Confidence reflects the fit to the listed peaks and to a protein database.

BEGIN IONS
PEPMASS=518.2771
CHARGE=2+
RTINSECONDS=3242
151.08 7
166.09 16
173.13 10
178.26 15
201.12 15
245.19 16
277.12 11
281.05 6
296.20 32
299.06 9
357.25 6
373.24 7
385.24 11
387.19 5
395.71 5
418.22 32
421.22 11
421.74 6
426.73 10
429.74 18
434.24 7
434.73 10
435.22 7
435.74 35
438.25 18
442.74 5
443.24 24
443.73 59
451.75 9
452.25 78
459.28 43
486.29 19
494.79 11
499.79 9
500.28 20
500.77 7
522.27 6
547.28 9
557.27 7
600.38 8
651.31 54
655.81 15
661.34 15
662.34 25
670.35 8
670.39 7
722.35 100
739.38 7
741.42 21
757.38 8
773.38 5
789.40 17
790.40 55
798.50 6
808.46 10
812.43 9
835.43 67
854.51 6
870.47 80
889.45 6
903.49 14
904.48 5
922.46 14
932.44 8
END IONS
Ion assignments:
| m/z | ion |
|---|---|
| 166.09 | y1 +F |
| 522.27 | y4 +RAE |
| 651.31 | y5 +E |
| 722.35 | y6 +A |
| 835.43 | y7 +I |
| 418.22 | y7++ |
| 922.46 | y8 +S |
| 201.12 | b2 +LS |
| 385.24 | b4 +IA |
| 670.39 | b6 +ER |
| 741.42 | b7 +A |
| 870.47 | b8 +E |
| 435.74 | b8++ |
| 277.12 | y2-H2O |
| 296.20 | b3-H2O |
| 426.73 | b8-H2O++ |
| 173.13 | a2 |
| 357.25 | a4 |
Leading candidate: LSIAERAEF - 0.99
Mods: none
Explained intensity: 44%
Bonds covered: 8 of 8
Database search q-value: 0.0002
Precursor neutral mass: 1034.540 Da

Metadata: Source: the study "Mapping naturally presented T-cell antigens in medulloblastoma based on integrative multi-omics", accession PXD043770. The sample was prepared from Homo sapiens. Recorded for this sample: material: brain tumor tissue; clinical group: medulloblastoma; extract: HLA class I immunoprecipitation (W6/32). Undigested sample; no protease applied. The spectra come from Orbitrap Fusion Lumos, and fragmentation was by CID.